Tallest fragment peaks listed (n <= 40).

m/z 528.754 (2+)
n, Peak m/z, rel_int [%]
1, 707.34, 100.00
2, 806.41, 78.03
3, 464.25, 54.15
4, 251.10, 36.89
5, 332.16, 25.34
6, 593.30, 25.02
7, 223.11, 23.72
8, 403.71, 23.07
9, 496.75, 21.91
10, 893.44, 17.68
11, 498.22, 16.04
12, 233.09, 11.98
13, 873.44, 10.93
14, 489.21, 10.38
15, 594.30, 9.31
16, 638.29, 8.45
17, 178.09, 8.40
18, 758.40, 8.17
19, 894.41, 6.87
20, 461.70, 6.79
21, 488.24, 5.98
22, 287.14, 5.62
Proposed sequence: YSVNEGM(ox)LK, very high
Measured neutral mass: 1055.493 Da | Residues whose order the peaks leave open: G6-K9
Interpreted peaks:
| m/z | ion |
|---|---|
| 707.34 | y6 |
| 806.41 | y7 |
| 464.25 | y4 |
| 251.10 | b2 |
| 332.16 | b3-18 |
| 593.30 | y5 |
| 223.11 | a2 |
| 403.71 | y7^2 |
| 496.75 | p-64^2 |
| 893.44 | y8 |
| 233.09 | b2-18 |

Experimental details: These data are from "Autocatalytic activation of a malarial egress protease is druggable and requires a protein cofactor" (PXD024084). Taxonomy: Plasmodium falciparum 3D7. Sample details: material: schizonts (in human erythrocytes); extract: anti-HA immunoprecipitate, SDS-PAGE gel band; fraction: gel band D. Proteolysis was carried out with trypsin. Recorded with CID fragmentation (instrument: Orbitrap Fusion Lumos).